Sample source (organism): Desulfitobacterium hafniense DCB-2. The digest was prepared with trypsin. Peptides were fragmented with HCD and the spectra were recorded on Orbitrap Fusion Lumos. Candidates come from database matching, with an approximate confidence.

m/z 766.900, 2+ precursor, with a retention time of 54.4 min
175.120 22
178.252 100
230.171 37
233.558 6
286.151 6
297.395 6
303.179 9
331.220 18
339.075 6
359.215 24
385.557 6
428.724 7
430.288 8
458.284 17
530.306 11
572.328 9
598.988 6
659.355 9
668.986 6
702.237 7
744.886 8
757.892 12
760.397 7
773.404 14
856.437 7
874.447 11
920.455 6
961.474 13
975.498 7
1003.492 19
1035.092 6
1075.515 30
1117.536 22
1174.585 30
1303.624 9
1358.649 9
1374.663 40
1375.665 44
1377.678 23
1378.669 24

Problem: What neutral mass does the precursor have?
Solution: Neutral mass: 1531.785 Da; formula: (m/z − 1.00728) × 2.

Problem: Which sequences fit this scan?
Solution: [+229.1629]-EVNSNTENIGAR [0.99]

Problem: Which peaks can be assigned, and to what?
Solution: y1 175.120, intact tag 230.171, y3-17 286.151, y3 303.179, a1 331.220, b1 359.215, a2 430.288, b2 458.284, y5 530.306, b3 572.328, b4 659.355, parent-18(2+) 757.892, y7 760.397, b5 773.404, b6-18 856.437, b6 874.447, y9 961.474, a7 975.498, b7 1003.492, y10 1075.515, b8 1117.536, y11 1174.585

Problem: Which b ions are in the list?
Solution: b1, b2, b3, b4, b5, b6, b7 and b8.